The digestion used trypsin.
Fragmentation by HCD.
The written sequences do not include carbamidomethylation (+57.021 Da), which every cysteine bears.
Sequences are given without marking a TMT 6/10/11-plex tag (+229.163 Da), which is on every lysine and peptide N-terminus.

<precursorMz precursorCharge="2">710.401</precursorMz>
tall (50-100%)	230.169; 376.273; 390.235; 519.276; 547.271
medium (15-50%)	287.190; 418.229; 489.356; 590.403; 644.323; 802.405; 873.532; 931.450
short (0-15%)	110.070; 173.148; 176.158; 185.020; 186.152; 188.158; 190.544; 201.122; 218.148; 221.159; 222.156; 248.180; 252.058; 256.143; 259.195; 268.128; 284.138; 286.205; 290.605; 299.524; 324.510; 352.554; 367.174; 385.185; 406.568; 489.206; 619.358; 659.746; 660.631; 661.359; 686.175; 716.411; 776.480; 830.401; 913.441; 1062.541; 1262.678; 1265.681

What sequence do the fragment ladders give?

A precursor at m/z 710.401 with charge 2+ means a neutral mass of 1418.787 Da.

The y-ion series, read from the C-terminus, with a start of 19.018 (water plus a proton):
y1 376.273: +357.255 = K(+229.16)
y2 489.356: +113.083 = L/I
y3 590.403: +101.047 = T
y4 776.480: +186.077 = W
y5 873.532: +97.052 = P
The gap from the last y ion to the whole peptide (MH+) is 546.26, which corresponds to residues left unassigned

We read the b series from the N-terminus, starting from a proton (1.007):
b1 287.190: +286.183 = G with the terminal +229.16
b2 418.229: +131.039 = M
b3 547.271: +129.042 = E
b4 644.323: +97.052 = P
b5 830.401: +186.078 = W
b6 931.450: +101.049 = T
The whole peptide (MH+ - H2O) lies 470.33 above the last b ion, matching maybe K(+229.16) + L/I; order not shown

Matched to GMEPWTLK, 1418.800 Da calc. The masses do not tell L from I, so that choice is not read from the ladders.

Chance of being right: 99%
Peaks accounted for:
230.169 → tag ion
547.271 → b3
376.273 → y1
519.276 → a3
390.235 → a2
418.229 → b2
287.190 → b1
873.532 → y5
590.403 → y3
802.405 → a5
489.356 → y2
931.450 → b6
644.323 → b4
830.401 → b5
256.143 → internal-PW-CO
776.480 → y4
385.185 → internal-PWT
284.138 → internal-PW
259.195 → a1
367.174 → internal-PWT-H2O
913.441 → b6-H2O